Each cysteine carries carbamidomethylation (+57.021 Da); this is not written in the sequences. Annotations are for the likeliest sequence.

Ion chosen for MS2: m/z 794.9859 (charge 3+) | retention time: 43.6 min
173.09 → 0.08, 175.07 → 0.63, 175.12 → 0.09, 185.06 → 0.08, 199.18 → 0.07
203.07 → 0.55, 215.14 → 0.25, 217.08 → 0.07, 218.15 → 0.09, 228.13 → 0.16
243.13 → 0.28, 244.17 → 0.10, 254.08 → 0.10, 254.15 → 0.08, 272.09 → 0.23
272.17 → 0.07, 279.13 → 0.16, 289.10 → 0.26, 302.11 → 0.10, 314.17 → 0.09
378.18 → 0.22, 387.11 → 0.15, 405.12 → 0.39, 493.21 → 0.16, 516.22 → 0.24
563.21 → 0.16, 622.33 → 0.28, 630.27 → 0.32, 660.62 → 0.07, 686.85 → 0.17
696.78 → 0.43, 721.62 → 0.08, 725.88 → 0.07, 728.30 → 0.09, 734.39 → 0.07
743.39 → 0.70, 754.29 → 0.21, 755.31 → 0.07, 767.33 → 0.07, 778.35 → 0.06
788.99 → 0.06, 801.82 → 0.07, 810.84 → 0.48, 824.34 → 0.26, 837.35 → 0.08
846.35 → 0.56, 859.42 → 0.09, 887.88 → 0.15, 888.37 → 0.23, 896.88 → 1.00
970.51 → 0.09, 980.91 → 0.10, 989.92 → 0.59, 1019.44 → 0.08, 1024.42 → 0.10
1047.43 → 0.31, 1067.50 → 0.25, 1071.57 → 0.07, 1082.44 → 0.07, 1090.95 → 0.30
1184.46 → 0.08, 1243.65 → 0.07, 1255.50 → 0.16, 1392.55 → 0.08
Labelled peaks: TA internal at 173.09; a2 at 175.07; b2-H2O at 185.06; b2 at 203.07; y2 at 218.15; b3-H2O at 272.09; DW internal at 302.11; y3 at 378.18; b4-H2O at 387.11; b4 at 405.12; y4 at 493.21; y5 at 630.27; y12(2+) at 696.78; y13(2+) at 754.29; y6 at 767.33; p-H2O(3+) at 788.99; y14-H2O(2+) at 801.82; y14(2+) at 810.84; y7 at 824.34; y15-H2O(2+) at 837.35; y15(2+) at 846.35; y16-H2O(2+) at 887.88; y16-NH3(2+) at 888.37; y16(2+) at 896.88; y17-H2O(2+) at 980.91; y17(2+) at 989.92; y9 at 1024.42; y18(2+) at 1047.43; y19-NH3(2+) at 1082.44; y19(2+) at 1090.95; y10 at 1184.46; y11 at 1255.50; y12 at 1392.55
Suggested sequence: DSSDWTALDHACAEGHHDCAK
Probability: 99%
PTMs: only the fixed ones
Mass error: -1.3 ppm
Explained intensity: 65%
Protein match: Ankyrin repeat protein 1 (GL50803_008174, A8BQQ3)
Species: Giardia intestinalis

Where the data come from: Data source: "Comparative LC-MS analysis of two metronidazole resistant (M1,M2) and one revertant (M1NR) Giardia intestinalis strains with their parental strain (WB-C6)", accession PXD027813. The origin of the sample is Giardia lamblia ATCC 50803. Proteolysis: trypsin. These are HCD spectra acquired on Q Exactive Plus.